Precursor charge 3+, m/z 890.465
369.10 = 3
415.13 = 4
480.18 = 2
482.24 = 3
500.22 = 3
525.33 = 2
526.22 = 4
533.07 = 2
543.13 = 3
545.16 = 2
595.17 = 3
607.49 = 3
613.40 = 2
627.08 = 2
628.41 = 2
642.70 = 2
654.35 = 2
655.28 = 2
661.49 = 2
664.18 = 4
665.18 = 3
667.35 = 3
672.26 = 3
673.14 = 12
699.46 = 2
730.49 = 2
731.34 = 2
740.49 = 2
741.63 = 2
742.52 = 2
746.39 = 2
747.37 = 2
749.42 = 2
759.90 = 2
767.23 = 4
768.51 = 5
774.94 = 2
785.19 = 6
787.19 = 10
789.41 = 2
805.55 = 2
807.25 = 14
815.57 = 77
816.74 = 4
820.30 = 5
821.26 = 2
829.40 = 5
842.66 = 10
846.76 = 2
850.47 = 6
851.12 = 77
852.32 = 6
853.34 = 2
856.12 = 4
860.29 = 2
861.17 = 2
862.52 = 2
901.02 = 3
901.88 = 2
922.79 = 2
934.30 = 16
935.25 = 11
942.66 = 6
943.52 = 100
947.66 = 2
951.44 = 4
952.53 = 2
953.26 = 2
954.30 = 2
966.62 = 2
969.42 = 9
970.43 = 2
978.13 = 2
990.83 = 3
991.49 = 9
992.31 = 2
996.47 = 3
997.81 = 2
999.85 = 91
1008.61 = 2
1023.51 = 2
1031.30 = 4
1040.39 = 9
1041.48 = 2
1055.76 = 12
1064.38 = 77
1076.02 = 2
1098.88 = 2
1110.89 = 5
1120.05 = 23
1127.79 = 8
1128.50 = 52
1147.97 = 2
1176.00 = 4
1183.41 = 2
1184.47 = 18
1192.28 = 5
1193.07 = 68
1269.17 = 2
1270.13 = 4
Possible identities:
* DGIEQEILAAGIDELNSRTRLLEN (prob. 99%)
Chemical formula: C112H189N33O42
Bonds covered: 10 of 23
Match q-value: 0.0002
Protein's organism: Schizosaccharomyces pombe
Matched peaks: 415.13 b4, 543.13 b5, 672.26 b6, 673.14 y11^2, 730.49 y12^2, 767.23 b7-H2O, 785.19 b7, 787.19 y13^2, 815.57 y14^2, 851.12 y15^2, 934.30 y17-H2O^2 or y17-NH3^2, 951.44 b9-H2O, 952.53 b9-H2O+i, 969.42 b9, 970.43 b9+i, 999.85 y18^2, 1040.39 b10, 1041.48 b10+i, 1064.38 y19^2, 1128.50 y20^2, 1193.07 y21^2

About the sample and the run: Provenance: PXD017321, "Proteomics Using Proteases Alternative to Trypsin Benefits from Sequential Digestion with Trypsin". Source species: Schizosaccharomyces pombe OY26. Sample details: strain: oy26; material: whole cell lysate; extract: in-gel digest with AspN. Proteolytic enzyme: Asp-N. Note that the data were acquired on LTQ Orbitrap Elite with CID fragmentation. Fragment m/z values are accurate only to about 0.5.